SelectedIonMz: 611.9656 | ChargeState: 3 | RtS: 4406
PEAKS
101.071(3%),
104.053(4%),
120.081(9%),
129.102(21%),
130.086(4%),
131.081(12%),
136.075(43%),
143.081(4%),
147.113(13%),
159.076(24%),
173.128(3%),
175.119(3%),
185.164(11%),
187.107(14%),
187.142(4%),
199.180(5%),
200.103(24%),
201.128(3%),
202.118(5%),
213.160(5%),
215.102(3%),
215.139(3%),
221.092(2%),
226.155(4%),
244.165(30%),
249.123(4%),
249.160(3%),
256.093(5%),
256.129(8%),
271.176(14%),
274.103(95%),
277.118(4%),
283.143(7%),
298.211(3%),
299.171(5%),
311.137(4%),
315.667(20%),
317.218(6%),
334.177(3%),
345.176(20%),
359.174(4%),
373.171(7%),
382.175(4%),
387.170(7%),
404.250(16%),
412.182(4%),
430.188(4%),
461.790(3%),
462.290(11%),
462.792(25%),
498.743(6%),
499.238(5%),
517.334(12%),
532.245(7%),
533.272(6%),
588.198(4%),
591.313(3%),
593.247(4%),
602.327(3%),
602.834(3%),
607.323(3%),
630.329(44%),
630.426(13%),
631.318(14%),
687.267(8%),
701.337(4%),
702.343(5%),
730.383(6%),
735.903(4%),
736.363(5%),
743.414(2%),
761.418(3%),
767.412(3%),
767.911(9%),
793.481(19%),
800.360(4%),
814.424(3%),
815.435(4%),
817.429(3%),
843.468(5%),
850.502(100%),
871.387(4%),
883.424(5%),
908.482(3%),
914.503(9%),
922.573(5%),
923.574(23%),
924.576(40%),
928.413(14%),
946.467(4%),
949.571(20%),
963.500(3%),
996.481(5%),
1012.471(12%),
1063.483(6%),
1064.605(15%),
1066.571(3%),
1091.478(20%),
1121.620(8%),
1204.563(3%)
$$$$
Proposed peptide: YGDDHVIAGYIPSAMPK
Assignment confidence: 99%
PTMs: none | Chemical formula: C83H124N20O25S | Calculated monoisotopic mass: 1832.8767 Da | Precursor mass error: -1.0 ppm | Intensity explained: 27% | Observed mass: 1832.875 Da | Order not shown by the fragments: Y1-G2, D3-H5, S13-M15
Annotated peaks: 104.053 = imm M, 129.102 = y1-H2O, 130.086 = y1-NH3, 136.075 = imm Y, 147.113 = y1, 221.092 = b2, 226.155 = y2-H2O, 244.165 = y2, 256.129 = int. PSA, 315.667 = y6(2+), 334.177 = int. GYI, 387.170 = int. PSAM, 533.272 = y5, 588.198 = b5, 630.329 = y6, 687.267 = b6, 743.414 = y7, 800.360 = b7, 871.387 = b8, 928.413 = b9, 946.467 = y9-NH3, 963.500 = y9, 1063.483 = a10, 1091.478 = b10, 1204.563 = b11
Looks chimeric with: TGDVGYIISGIK (2+, m/z 611.84): 159.076 = b2, 274.103 = b3, 317.218 = y3, 373.171 = b4, 404.250 = y4, 517.334 = y5, 793.481 = y7, 850.502 = y8, 949.571 = y9, 1121.620 = y11

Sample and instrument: The proteins underwent trypsin digestion. MS2 spectra: HCD, acquired on Orbitrap Exploris 480.